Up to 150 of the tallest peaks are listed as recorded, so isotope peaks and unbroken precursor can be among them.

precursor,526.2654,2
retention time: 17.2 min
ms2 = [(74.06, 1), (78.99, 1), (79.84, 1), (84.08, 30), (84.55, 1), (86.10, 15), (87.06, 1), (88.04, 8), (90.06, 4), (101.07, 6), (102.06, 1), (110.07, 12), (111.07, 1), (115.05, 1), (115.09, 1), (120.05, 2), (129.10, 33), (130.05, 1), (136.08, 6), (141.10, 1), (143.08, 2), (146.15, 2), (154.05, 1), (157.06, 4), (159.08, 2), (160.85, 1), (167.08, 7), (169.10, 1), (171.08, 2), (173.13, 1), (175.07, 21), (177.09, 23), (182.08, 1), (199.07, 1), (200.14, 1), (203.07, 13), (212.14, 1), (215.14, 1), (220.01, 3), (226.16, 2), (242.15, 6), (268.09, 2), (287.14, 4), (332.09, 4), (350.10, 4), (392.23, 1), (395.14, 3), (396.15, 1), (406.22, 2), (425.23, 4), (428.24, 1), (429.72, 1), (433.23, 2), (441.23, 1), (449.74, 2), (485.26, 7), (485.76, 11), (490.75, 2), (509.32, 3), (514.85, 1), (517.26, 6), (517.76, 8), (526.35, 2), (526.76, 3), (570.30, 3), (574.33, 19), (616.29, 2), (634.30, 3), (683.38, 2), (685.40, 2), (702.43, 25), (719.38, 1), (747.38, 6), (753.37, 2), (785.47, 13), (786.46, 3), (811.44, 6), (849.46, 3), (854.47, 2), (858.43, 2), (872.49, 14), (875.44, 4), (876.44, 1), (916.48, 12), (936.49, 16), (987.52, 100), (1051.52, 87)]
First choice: DSM(ox)KRLQSA
ID confidence: 99%
Chemical formula: C41H74N14O16S; Calculated monoisotopic mass: 1050.5128 Da; Intensity explained: 57%; Backbone bonds with an ion: 8 of 8; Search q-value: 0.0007
Peak annotations: {"90.06": "y1", "177.09": "y2", "574.33": "y5", "702.43": "y6", "849.46": "y7", "425.23": "y7++", "936.49": "y8", "203.07": "b2", "350.10": "b3", "634.30": "b5", "747.38": "b6", "875.44": "b7", "159.08": "y2-H2O", "287.14": "y3-H2O", "685.40": "y6-NH3", "785.47": "y7-CH4SO", "872.49": "y8-CH4SO", "332.09": "b3-H2O", "616.29": "b5-H2O", "683.38": "b6-CH4SO", "811.44": "b7-CH4SO", "429.72": "b7-NH3++", "88.04": "a1", "175.07": "a2", "719.38": "a6", "517.26": "precursor-H2O++", "517.76": "precursor-NH3++", "1051.52": "precursor", "526.35": "int KRLQ", "84.08": "K-NH3 immonium", "86.10": "L/I immonium", "101.07": "Q immonium", "876.44": "b7 M+1"}

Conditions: The origin of the sample is Homo sapiens. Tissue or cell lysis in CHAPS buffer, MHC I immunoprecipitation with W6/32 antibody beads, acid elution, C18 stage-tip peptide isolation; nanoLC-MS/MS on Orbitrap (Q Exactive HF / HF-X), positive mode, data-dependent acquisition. The sample: extract: MHC class I immunoprecipitated peptides. There was no protease digestion in this experiment.